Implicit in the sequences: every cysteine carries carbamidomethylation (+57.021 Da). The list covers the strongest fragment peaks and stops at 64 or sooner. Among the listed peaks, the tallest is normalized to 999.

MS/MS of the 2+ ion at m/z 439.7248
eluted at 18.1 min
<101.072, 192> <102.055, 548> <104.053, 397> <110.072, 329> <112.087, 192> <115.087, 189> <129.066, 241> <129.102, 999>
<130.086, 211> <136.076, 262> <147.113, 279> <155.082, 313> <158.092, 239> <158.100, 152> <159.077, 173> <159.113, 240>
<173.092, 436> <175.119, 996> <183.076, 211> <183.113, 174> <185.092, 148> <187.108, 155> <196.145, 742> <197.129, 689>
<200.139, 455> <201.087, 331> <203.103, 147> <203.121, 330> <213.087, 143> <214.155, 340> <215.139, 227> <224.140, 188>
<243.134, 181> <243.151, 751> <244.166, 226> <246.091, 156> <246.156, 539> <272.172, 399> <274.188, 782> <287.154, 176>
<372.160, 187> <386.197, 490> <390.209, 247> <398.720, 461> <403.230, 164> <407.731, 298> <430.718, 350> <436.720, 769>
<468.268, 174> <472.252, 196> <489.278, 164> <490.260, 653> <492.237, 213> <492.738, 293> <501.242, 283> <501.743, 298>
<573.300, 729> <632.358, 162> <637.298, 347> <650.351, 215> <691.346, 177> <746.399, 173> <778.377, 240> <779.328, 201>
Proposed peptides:
1. QLM[+15.9949]SEVR [0.70]
2. QIM[+15.9949]SEVR [0.25]
The sequence fits with Ile and with Leu.
Neutral mass: 877.435 Da
Fragment annotation, assuming the first: 175.12 y1; 274.19 y2; 403.23 y3; 490.26 y4; 637.30 y5; 158.09 y1-NH3; 472.25 y4-H2O; 573.30 y5-CH4SO; 224.14 b2-H2O; 372.16 b3-NH3; 101.07 a1; 214.16 a2; 430.72 parent-H2O++; 102.06 immonium E; 104.05 immonium M; 112.09 immonium R-NH3

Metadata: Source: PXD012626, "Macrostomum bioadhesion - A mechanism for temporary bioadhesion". Taxonomy: Macrostomum lignano. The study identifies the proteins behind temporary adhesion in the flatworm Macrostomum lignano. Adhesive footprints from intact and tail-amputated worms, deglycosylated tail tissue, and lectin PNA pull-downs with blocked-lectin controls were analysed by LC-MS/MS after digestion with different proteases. Experimental condition: strain: DV1. Proteolysis: trypsin. These are HCD spectra acquired on Q Exactive.